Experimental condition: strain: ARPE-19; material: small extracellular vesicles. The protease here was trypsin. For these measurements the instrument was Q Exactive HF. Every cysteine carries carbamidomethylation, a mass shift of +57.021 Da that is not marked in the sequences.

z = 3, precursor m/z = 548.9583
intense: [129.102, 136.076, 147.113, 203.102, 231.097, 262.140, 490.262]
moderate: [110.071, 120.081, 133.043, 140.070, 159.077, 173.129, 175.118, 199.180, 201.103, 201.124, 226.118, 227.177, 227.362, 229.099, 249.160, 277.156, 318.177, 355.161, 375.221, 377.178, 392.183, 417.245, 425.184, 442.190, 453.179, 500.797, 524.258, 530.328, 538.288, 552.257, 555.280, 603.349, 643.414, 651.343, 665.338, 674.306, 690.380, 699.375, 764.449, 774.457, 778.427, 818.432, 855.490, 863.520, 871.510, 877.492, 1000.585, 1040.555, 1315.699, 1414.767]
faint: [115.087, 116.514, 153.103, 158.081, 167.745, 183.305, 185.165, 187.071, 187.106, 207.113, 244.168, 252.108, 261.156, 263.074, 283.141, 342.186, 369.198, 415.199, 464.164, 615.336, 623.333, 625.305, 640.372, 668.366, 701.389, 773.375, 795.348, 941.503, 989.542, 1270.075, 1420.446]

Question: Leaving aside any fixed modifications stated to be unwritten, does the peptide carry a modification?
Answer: Nope.

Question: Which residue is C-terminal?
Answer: K = lysine.

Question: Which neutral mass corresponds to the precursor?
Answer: In daltons, 1643.853, from (m/z − 1.00728) × 3.

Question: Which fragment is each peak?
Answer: 147.113 = y1 +K; 262.140 = y2 +D; 375.221 = y3 +L; 538.288 = y4 +Y; 764.449 = y6 +LI; 863.520 = y7 +V; 1000.585 = y8 +H; 500.797 = y8^2+; 1315.699 = y11 +SNN; 1414.767 = y12 +V; 231.097 = b2 +TE; 129.102 = y1-H2O; 699.375 = y12-NH3^2+; 203.102 = a2; 187.106 = VS internal; 199.180 = LI-CO internal; 227.177 = LI internal; 249.160 = IY-CO internal; 252.108 = NH internal; 277.156 = IY internal; 392.183 = YLD internal; 110.071 = immonium H; 136.076 = immonium Y

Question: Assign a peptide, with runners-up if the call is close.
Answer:
  TEVSNNHVLIYLDK (0.99)

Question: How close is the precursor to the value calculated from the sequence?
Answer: A theoretical m/z of 548.9579 puts the error at +0.7 ppm.

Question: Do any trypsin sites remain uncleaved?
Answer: There are none.